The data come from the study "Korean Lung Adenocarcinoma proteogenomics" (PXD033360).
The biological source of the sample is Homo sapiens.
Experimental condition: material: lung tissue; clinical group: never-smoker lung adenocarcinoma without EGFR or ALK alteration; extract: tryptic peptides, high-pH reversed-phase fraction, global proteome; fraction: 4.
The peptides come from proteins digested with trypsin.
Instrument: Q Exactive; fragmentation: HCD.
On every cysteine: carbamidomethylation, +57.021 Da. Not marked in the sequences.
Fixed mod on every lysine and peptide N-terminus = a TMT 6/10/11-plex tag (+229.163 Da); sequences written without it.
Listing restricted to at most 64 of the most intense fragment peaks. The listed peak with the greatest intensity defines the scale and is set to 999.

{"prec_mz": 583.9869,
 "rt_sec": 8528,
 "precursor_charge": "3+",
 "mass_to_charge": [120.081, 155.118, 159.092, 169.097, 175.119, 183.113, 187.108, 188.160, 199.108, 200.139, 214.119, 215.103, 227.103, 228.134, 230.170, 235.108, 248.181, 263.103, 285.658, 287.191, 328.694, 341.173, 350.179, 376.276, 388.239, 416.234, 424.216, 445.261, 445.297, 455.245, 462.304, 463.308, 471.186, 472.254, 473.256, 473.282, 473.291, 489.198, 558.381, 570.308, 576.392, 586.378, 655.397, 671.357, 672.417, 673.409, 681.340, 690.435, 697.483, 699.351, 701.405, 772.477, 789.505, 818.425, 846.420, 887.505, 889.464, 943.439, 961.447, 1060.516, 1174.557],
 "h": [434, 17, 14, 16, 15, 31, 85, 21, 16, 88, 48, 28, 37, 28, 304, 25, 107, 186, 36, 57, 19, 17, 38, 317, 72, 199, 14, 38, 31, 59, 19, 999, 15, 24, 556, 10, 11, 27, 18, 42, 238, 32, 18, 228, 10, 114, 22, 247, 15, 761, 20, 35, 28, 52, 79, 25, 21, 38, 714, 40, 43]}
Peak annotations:
463.31,y2
699.35,b5
961.45,b7
473.26,b3
120.08,Imm-F
376.28,y1
230.17,cleaved tag
690.44,y4
576.39,y3
671.36,a5
416.23,b2
263.10,internal-FD
673.41,y4-NH3
200.14,internal-NL-CO
187.11,internal-DV-CO
846.42,b6
388.24,a2
455.25,b3-H2O
287.19,b1
818.43,a6
214.12,internal-VN
1174.56,b9
570.31,b4
1060.52,b8
445.26,a3
943.44,b7-H2O
227.10,internal-PE
772.48,y5-NH3
445.30,y2-H2O
228.13,internal-NL
789.51,y5
215.10,internal-DV
489.20,internal-PEFD
235.11,internal-FD-CO
887.51,y6-NH3
681.34,b5-H2O
558.38,y3-H2O
199.11,internal-PE-CO
Peptide call: GEGPEFDVNLSK (99%)
Modified residues: only the fixed ones | Matched intensity: 92% | Protein: Neuroblast differentiation-associated protein AHNAK (AHNAK, Q09666) | Organism: Homo sapiens | Neutral mass: 1748.939 Da